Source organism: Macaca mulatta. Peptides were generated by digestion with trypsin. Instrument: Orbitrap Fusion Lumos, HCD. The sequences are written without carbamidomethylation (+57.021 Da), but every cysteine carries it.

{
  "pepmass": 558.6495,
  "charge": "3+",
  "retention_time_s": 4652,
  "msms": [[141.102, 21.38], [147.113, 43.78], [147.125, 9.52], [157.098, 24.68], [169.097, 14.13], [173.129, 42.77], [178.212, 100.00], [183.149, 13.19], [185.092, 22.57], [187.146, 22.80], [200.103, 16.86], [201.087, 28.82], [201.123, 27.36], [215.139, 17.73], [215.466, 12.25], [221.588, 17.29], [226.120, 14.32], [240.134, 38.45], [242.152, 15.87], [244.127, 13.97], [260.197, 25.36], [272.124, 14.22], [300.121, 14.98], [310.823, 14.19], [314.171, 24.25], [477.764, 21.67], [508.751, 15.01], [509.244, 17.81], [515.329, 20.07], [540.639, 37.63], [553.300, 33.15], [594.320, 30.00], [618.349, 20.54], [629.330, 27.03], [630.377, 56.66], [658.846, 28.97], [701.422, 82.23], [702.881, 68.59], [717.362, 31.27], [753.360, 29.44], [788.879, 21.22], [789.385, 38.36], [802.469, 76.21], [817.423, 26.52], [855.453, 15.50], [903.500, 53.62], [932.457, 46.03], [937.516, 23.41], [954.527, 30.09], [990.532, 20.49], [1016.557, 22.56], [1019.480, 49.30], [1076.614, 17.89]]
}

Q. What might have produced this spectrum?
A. EKIAELSTTAQEIIK
P(correct): 99%
Alternative assignments: none found

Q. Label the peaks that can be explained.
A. 701.422 is y6, 802.469 is y7, 630.377 is y5, 903.500 is y8, 147.113 is y1, 240.134 is b2-H2O, 553.300 is b5-H2O, 260.197 is y2, 314.171 is IAE internal, 187.146 is y3 2+, 990.532 is y9, 855.453 is b8-NH3

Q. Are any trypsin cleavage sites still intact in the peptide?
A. Cleavage did not occur after K2; the total is 1.

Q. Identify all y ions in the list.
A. y1, y2, y3, y5, y6, y7, y8 and y9.

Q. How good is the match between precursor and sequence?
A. Against the calculated m/z of 558.6488, the error is +1.2 ppm.

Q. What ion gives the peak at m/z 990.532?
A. The peak at m/z 990.532 comes from y9, that is, the last 9 residues (STTAQEIIK), charge 1+.